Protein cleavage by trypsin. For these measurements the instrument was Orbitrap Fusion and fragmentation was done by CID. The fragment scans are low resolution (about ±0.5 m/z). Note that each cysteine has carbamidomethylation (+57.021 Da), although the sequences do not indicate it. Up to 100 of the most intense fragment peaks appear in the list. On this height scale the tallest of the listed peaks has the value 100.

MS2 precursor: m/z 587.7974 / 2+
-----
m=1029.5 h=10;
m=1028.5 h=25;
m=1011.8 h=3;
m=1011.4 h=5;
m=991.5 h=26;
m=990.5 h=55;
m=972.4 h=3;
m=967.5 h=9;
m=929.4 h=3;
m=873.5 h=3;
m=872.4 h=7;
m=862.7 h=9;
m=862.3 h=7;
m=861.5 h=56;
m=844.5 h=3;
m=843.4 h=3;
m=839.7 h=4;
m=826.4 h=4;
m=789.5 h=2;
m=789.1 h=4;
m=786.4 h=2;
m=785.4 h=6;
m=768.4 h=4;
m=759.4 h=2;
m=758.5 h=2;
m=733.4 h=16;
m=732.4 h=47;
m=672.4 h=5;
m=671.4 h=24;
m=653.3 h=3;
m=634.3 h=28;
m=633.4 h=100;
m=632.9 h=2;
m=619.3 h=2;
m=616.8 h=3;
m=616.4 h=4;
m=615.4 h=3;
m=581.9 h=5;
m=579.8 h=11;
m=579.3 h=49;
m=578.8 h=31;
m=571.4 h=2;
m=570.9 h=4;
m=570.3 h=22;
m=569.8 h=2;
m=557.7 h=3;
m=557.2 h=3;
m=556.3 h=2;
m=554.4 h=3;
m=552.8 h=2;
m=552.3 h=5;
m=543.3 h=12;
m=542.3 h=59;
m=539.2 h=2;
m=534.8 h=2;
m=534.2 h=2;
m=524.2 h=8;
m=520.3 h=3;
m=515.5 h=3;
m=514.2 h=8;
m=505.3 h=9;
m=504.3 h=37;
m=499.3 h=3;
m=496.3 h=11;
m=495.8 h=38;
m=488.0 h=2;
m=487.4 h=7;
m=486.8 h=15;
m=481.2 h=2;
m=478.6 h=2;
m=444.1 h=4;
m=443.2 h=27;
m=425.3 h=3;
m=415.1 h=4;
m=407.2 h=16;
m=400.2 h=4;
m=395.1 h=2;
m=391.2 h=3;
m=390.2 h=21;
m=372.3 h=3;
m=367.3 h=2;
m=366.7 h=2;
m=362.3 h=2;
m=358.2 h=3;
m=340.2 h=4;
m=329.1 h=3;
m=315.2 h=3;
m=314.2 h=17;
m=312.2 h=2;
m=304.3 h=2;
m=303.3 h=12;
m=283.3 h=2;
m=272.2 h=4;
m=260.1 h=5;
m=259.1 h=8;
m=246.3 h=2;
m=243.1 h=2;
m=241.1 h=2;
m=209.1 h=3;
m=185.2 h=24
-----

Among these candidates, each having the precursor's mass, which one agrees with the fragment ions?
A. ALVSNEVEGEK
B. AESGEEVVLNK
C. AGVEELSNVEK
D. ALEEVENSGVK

Final answer: D, ALEEVENSGVK. Matching the b and y ions to the spectrum gives 5 for A, 4 for B, 3 for C and 20 for D.

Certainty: very strong
What each peak is: y2 at 246.3, y3 at 303.3, y4 at 390.2, y5 at 504.3, y6 at 633.4, y7 at 732.4, y8 at 861.5, y9 at 990.5, y9²⁺ at 495.8, b2 at 185.2, b3 at 314.2, b4 at 443.2, b5 at 542.3, b6 at 671.4, b7 at 785.4, b8 at 872.4, b9 at 929.4, b10 at 1028.5, y4-H2O at 372.3, y6-H2O at 615.4, y6-NH3 at 616.4, y8-H2O at 843.4, y9-H2O²⁺ at 486.8, b4-H2O at 425.3, b5-H2O at 524.2, b6-H2O at 653.3, b7-NH3 at 768.4, b10-NH3 at 1011.4, precursor-H2O²⁺ at 579.3, y4 M+1 at 391.2, b4 M+1 at 444.1, y5 M+1 at 505.3, b5 M+1 at 543.3, y6 M+1 at 634.3, b6 M+1 at 672.4, y7 M+1 at 733.4, b7 M+1 at 786.4, y8 M+1 at 862.3, b8 M+1 at 873.5, y9 M+1 at 991.5, b10 M+1 at 1029.5